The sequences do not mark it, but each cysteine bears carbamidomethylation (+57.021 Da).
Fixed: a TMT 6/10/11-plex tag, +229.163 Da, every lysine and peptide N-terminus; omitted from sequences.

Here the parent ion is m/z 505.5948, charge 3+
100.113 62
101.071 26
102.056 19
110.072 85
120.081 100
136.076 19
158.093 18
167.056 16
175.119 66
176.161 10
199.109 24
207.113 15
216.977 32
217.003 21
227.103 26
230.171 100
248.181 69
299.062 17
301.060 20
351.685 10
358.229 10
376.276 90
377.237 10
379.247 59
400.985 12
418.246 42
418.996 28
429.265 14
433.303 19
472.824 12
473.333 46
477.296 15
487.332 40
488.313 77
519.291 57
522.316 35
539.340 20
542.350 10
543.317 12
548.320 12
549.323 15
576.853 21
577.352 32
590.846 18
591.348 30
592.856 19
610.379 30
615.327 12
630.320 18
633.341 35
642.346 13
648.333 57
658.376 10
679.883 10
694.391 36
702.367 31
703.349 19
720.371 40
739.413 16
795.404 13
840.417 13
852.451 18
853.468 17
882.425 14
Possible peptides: {"TSSQSFETGSVR": "99%"}
Modifications: only the fixed ones
Theoretical neutral mass: 1513.7575 Da
Explained intensity: 36%
Backbone bonds with an ion: 6 of 11
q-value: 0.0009
From protein: Peptide-N(4)-(N-acetyl-beta-glucosaminyl)asparagine amidase (Ngly1, Q5XI55)
Residues: 568-579
Order taken from the database: T1-S2, S3-Q4, T8-V11
Interpreted peaks: Q immonium at 101.071; E immonium at 102.056; F immonium at 120.081; y1-NH3 at 158.093; y1 at 175.119; cleaved tag at 230.171; b2 at 418.246; a3 at 477.296; y5 at 519.291; b4-H2O at 615.327; y6-H2O at 630.320; b4 at 633.341; y6 at 648.333; b5-H2O at 702.367; b5-NH3 at 703.349; b5 at 720.371; y7 at 795.404; y8 at 882.425

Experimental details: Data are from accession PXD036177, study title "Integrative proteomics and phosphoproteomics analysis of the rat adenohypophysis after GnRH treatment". The sample derives from Rattus norvegicus. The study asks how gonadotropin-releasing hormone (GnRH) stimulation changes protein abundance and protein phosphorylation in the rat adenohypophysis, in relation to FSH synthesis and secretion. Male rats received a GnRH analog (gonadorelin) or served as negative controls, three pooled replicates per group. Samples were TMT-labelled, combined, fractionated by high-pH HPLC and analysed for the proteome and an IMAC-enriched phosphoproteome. The sample: material: adenohypophysis; multiplexed conditions: negative control and GnRH (gonadorelin) treated. The proteins underwent trypsin digestion. Fragmentation: HCD; instrument: Q Exactive HF.